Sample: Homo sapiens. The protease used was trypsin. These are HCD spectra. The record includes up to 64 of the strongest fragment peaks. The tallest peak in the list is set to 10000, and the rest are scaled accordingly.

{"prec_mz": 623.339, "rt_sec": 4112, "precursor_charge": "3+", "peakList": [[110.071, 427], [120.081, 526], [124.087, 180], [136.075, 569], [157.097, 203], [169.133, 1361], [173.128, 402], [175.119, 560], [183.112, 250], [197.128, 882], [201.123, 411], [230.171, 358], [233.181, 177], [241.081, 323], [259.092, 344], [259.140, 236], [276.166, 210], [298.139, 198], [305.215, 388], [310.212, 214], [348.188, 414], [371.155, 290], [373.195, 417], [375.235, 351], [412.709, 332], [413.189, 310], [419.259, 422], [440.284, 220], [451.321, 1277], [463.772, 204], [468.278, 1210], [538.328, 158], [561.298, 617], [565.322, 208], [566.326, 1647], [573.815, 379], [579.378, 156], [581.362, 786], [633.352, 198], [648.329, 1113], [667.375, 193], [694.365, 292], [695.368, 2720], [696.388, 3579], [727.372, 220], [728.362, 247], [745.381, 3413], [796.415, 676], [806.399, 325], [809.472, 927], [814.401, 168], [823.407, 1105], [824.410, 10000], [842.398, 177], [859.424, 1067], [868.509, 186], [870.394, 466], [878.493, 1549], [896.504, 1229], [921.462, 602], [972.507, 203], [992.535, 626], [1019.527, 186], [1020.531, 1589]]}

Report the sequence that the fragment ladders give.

The neutral mass calculated from the precursor m/z 623.339 and charge 3+ is 1866.995 Da.

y ions in order from the C-terminus, measured from water plus a proton (19.018):
y1 175.119: +156.101 = R
y2 276.166: +101.047 = T
y3 375.235: +99.069 = V
y(n) 561.298: +186.063 = a gap consistent with W, or A + D, or E + G
y(n) 648.329: +87.031 = S
y(n) 745.381: +97.052 = P
y(n) 859.424: +114.043 = N
y(n) 972.507: +113.083 = L/I
From the last y ion to the whole peptide (MH+): 895.50 = a gap (residues unknown)

Series: b; read from: N-terminus; start: a proton (1.007):
b1 468.278: +467.271 = Y with the terminal +304.21
b2 581.362: +113.084 = L/I
b3 696.388: +115.026 = D
b4 809.472: +113.084 = L/I
b5 896.504: +87.032 = S

Result: (+304.21)-YLDLSLNPS<gap 186.063>VTR, incomplete where a mass is shown. L is written for L/I.

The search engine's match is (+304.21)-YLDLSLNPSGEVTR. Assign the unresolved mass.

186.063: GE, 186.064 by calculation
Total: 1867.001 Da calculated, 1866.995 Da from the precursor.

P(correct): 99%
Interpreted peaks: {"175.12": "y1+", "276.17": "y2+", "375.24": "y3+", "561.30": "y5+", "648.33": "y6+", "745.38": "y7+", "373.20": "y7++", "859.42": "y8+", "972.51": "y9+", "468.28": "b1+", "581.36": "b2+", "696.39": "b3+", "809.47": "b4+", "896.50": "b5+", "259.14": "y2-NH3+", "727.37": "y7-H2O+", "728.36": "y7-NH3+", "842.40": "y8-NH3+", "878.49": "b5-H2O+", "440.28": "a1+", "868.51": "a5+", "371.16": "internal PSGE", "136.08": "Imm-Y", "305.22": "whole tag"}